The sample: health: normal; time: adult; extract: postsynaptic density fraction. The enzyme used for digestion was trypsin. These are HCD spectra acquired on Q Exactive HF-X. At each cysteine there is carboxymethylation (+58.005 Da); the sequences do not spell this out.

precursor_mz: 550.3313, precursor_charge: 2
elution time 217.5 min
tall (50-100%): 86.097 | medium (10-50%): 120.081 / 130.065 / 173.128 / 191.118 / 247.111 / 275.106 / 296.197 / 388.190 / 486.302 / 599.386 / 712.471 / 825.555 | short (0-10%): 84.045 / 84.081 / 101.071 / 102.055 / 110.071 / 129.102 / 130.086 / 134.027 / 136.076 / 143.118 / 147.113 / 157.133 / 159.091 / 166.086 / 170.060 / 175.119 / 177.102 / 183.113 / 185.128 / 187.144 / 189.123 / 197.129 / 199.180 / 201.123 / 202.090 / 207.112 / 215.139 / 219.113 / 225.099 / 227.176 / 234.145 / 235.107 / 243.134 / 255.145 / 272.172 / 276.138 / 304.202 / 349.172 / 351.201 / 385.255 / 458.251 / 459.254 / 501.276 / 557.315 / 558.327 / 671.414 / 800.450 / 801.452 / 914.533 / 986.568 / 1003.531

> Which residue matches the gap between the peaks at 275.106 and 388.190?
Measured gap 113.084 versus residue mass 113.084: a match to leucine or isoleucine (L/I).

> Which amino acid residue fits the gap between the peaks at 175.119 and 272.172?
With a residue mass of 97.053, proline (P) matches the gap of 97.053.

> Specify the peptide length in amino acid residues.
The peptide is 9 residues long.

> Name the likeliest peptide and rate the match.
LCLLLTLPR (0.99)

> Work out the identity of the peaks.
86.097 [Imm-L/I], 175.119 [y1], 187.144 [int(LT-CO)], 197.129 [int(LT-H2O)], 199.180 [int(LL-CO)], 215.139 [int(LT)], 227.176 [int(LL)], 247.111 [a2], 255.145 [y2-NH3], 272.172 [y2], 275.106 [b2], 385.255 [y3], 388.190 [b3], 486.302 [y4], 501.276 [b4], 599.386 [y5], 712.471 [y6], 825.555 [y7], 986.568 [y8]

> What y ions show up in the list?
y1, y2, y3, y4, y5, y6, y7 and y8.

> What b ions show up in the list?
b2, b3 and b4.

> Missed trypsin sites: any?
The peptide contains none.